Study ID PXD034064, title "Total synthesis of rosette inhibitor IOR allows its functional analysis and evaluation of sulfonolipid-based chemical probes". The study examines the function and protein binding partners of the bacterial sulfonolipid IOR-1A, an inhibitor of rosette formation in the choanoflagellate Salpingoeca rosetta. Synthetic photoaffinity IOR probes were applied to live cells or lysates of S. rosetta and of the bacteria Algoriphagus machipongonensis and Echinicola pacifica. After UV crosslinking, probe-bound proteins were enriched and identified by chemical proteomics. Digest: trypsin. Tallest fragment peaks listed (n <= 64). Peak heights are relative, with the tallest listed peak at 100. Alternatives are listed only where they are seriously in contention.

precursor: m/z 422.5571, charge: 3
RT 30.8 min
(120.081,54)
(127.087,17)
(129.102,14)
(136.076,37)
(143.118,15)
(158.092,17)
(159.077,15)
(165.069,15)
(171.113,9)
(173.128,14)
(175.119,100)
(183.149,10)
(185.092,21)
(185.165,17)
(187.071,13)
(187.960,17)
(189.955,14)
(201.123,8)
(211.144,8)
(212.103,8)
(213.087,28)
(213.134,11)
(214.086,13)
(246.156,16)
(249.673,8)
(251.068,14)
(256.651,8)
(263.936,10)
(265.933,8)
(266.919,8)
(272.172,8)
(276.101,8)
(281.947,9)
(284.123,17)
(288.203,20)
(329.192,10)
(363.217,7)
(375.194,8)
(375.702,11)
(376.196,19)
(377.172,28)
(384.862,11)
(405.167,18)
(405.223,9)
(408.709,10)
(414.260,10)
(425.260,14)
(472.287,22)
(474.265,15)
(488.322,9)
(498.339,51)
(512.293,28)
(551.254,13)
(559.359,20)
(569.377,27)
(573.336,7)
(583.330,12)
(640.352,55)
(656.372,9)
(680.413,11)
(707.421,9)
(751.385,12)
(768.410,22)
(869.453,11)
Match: LPDATQGASHLR (confidence 0.99)
Precursor error: -2.3 ppm; Matched intensity: 35%; Bonds covered: 10 of 11; Species: Salpingoeca rosetta; Observed mass: 1264.649 Da; Order taken from the database: D3-A4
Fragment assignments: y1-NH3 = 158.092, y1 = 175.119, a2 = 183.149, b2 = 211.144, y3²⁺ = 213.134, y4²⁺ = 256.651, internal PDA = 284.123, y2 = 288.203, y7-H2O²⁺ = 375.702, y7-NH3²⁺ = 376.196, y11³⁺ = 384.862, y3 = 425.260, y4 = 512.293, y5 = 583.330, y6 = 640.352, y7-NH3 = 751.385, y7 = 768.410, y8 = 869.453